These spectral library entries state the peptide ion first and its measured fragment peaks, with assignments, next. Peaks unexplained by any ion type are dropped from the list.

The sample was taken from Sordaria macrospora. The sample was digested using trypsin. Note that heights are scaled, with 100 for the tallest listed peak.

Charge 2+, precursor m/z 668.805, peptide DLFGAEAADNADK
101.0714 [3] (int GA-CO); 120.0808 [83] (immonium F); 129.0656 [3] (int GA); 129.1023 [7] (y1-H2O); 130.0858 [2] (y1-NH3); 147.1128 [5] (y1); 177.1017 [4] (int FG-CO); 201.0864 [5] (int AE);
201.1233 [79] (a2); 205.0970 [23] (int FG); 229.1177 [49] (b2); 258.1078 [5] (int GAE); 262.1404 [7] (y2); 272.1249 [2] (int AEA); 276.1337 [10] (int FGA); 301.1144 [4] (int ADN);
333.1753 [5] (y3); 372.1492 [2] (int AADN); 376.1847 [6] (b3); 405.1759 [3] (int FGAE); 430.1951 [2] (y4-NH3); 433.2078 [8] (b4); 447.2203 [18] (y4); 476.2471 [3] (a5);
504.2438 [5] (b5); 545.2175 [4] (y5-NH3); 545.7413 [2] (y11-H2O^2); 554.7512 [3] (y11^2); 562.2456 [17] (y5); 616.2646 [3] (y6-NH3); 633.2836 [34] (b6); 704.3219 [50] (b7);
815.3439 [14] (y8-H2O); 833.3629 [48] (y8); 904.4015 [28] (y9); 943.4067 [4] (y10-H2O); 944.3865 [2] (y10-NH3); 961.4186 [100] (y10); 1108.4880 [28] (y11)
Confidence: very strong

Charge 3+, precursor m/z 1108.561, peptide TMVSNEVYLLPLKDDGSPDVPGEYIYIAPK
233.0952 [21] (b2); 244.1652 [19] (y2); 284.1242 [6] (int PGE); 312.1554 [8] (int PDV); 315.2026 [11] (y3); 331.1243 [4] (int SNE); 332.1637 [6] (b3); 339.2382 [4] (int PLK);
343.1599 [3] (int NEV); 419.1934 [3] (b4); 428.2860 [3] (y4); 430.1923 [5] (int VSNE); 447.1878 [7] (int PGEY); 560.2743 [6] (int PGEYI); 591.3499 [7] (y5); 644.2726 [5] (b6-H2O);
645.2584 [5] (b6-NH3); 662.2784 [7] (b6); 704.4277 [4] (y6); 723.3342 [10] (int PGEYIY); 744.3241 [4] (b7-NH3); 761.3425 [4] (b7); 867.5008 [5] (y7); 1020.4738 [4] (b9-NH3);
1037.4969 [6] (b9); 1053.5635 [6] (y9); 1132.5618 [3] (b10-H2O); 1150.6099 [100] (y10); 1249.6909 [14] (y11); 1461.7615 [28] (y13); 1835.8497 [3] (y17); 2174.1204 [38] (y20);
2287.1782 [12] (y21); 2563.3223 [11] (y23)
Confidence: very strong

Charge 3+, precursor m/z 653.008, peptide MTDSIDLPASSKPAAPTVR
141.1024 [2] (int PA-CO); 169.0971 [5] (int PA); 173.1284 [1] (int SI-CO); 175.1187 [7] (y1); 201.1232 [8] (int SI); 203.0660 [5] (int DS); 205.1002 [18] (a2); 215.0854 [3] (b2-H2O);
216.1345 [2] (int SK); 217.0811 [2] (int TD); 229.1180 [1] (int ID); 233.0954 [13] (b2); 256.1295 [5] (int PAS); 286.1037 [5] (int TDS-H2O); 298.1379 [5] (int DSI-H2O); 304.1145 [3] (int TDS);
316.1494 [10] (int DSI); 330.1102 [2] (b3-H2O); 343.1618 [1] (int PASS); 348.1223 [4] (b3); 417.1414 [7] (b4-H2O); 429.2315 [1] (int SIDL); 431.1758 [8] (int DSID); 435.1555 [4] (b4);
471.2563 [11] (int PASSK); 472.2801 [8] (y4); 543.3191 [3] (y5); 614.3586 [2] (y6); 711.4154 [83] (y7); 761.9409 [2] (y15^2); 805.4413 [2] (y16^2); 839.5021 [6] (y8);
926.5333 [10] (y9); 1013.5624 [13] (y10); 1084.6017 [10] (y11); 1181.6686 [100] (y12); 1294.7485 [15] (y13); 1409.7714 [24] (y14)
Confidence: very strong